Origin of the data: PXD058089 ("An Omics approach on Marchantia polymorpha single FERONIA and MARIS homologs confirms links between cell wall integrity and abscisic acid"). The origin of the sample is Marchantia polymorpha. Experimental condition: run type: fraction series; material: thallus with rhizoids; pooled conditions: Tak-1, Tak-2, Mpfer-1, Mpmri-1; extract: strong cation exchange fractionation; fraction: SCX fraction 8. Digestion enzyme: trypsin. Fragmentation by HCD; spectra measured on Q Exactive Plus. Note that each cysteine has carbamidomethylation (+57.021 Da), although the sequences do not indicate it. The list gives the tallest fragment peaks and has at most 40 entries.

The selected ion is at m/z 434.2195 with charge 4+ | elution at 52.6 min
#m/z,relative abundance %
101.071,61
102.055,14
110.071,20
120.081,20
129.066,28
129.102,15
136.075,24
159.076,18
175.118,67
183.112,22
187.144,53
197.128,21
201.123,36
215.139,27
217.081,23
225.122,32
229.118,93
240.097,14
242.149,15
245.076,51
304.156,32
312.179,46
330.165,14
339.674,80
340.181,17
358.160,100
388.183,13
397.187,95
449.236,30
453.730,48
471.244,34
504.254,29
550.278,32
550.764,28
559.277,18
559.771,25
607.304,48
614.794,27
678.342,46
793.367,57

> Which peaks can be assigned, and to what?
175.118 y1; 312.179 y2; 449.236 y3; 225.122 y3^2+; 550.278 y4; 607.304 y5; 304.156 y5^2+; 678.342 y6; 339.674 y6^2+; 793.367 y7; 397.187 y7^2+; 453.730 y8^2+; 504.254 y9^2+; 229.118 b2; 358.160 b3; 471.244 b4; 388.183 y7-H2O^2+; 559.277 y10-H2O^2+; 559.771 y10-NH3^2+; 201.123 a2; 330.165 a3; 129.066 internal AG; 159.076 internal GT; 187.144 internal TL-CO; 197.128 internal TL-H2O; 215.139 internal TL; 217.081 internal DE-CO; 242.149 internal LQ; 245.076 internal DE; 101.071 imm. Q; 102.055 imm. E; 110.071 imm. H

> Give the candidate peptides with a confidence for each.
LDELQQTLDAGTHHR, secure, 99%

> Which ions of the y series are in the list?
y1, y2, y3, y4, y5, y6, y7, y8 and y9.

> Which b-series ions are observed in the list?
b2, b3 and b4.